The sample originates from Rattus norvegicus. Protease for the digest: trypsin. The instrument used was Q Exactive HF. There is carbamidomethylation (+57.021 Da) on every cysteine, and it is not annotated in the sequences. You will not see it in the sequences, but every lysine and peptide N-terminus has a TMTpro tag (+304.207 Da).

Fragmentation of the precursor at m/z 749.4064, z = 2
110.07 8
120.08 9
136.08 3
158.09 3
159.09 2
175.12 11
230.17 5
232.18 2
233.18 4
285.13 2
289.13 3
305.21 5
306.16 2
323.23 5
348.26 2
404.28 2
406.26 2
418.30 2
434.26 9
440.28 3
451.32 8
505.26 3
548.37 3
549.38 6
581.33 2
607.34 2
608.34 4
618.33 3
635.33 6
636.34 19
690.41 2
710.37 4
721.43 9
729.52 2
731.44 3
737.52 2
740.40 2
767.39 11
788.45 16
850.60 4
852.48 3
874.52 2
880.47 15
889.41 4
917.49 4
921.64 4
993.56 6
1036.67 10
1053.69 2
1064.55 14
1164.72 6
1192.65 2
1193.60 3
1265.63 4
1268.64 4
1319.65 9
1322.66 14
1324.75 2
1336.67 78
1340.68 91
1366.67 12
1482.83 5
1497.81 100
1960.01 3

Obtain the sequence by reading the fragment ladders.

Charge 2+ and m/z 749.4064 put the neutral mass of the precursor at 1496.798 Da.

The y ladder begins at 19.018 (water plus a proton) and is read from the C-terminus:
y1 175.12: +156.10 = R
y2 306.16: +131.04 = M
y4 505.26: +199.10 = a gap that could be A + Q
y ion 788.45: +283.19 = a gap, not read here
y ion 917.49: +129.04 = E
y ion 1064.55: +147.06 = F
Remaining mass between the last y ion and MH+: 433.26 = E with the terminal +304.21

Start at 1.007 (a proton) and follow the b series from the N-terminus:
b1 434.26: +433.25 = E with the terminal +304.21
b2 581.33: +147.07 = F
b3 710.37: +129.04 = E
b4 767.39: +57.02 = G
b5 880.47: +113.08 = L/I
b6 993.56: +113.09 = L/I
b8 1192.65: +199.09 = a gap that could be A + Q
From the last b ion to the whole peptide (MH+ - H2O): 287.14 = a gap that could be M + R, or T + W

Sequence with mass gaps: EFEGLL{199.09}MR. Any L could be I.

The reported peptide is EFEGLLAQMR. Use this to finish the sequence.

- AQ: calculated 199.096, observed 199.09
Total: 1496.798 Da calculated, 1496.798 Da from the precursor.

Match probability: 0.99
Labelled peaks:
ion	m/z
Imm-F	120.08
y1-NH3	158.09
y1	175.12
y2-NH3	289.13
intact tag	305.21
y2	306.16
a1	406.26
b1	434.26
y4	505.26
b2	581.33
b3	710.37
precursor-H2O++	740.40
b4	767.39
y7	788.45
a5	852.48
b5	880.47
y8	917.49
b6	993.56
y9	1064.55
b8	1192.65
precursor	1497.81